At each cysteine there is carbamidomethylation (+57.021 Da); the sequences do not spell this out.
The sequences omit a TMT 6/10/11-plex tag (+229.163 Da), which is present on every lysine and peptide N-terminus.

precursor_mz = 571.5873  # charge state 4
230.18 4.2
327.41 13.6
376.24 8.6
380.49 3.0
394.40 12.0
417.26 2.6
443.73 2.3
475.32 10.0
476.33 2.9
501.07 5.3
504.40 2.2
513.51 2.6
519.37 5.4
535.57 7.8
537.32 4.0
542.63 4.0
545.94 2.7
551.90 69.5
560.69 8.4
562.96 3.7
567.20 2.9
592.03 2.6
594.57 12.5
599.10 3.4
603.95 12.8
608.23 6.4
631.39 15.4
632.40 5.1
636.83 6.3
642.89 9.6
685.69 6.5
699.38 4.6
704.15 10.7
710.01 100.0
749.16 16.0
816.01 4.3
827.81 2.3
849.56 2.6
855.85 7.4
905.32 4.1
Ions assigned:
376.24 → y1 +K
475.32 → y2 +V
631.39 → y4 +GV
592.03 → y9²⁺
699.38 → y11²⁺ +NT
749.16 → y12²⁺ +V
394.40 → b3²⁺ +KAE
443.73 → b4²⁺ +V
476.33 → y2 M+1
632.40 → y4 M+1
Candidate peptides:
1. KAEVNTIPGFDGVVK plus a sodium ion in place of a proton (+21.982 Da), site not determined (90%)
Measured neutral mass: 2282.320 Da

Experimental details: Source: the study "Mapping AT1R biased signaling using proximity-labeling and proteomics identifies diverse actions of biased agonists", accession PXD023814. The sample material stems from Homo sapiens. Sample conditions: material: cells (streptavidin-enriched proximity-labeled proteins); genotype: doxycycline-inducible AT1R-APEX overexpression; extract: biotin-streptavidin enrichment; method: TMT multiplexed labeling, Orbitrap. The digestion used trypsin. The spectra were recorded with CID fragmentation. The fragment scans are low resolution (about ±0.5 m/z).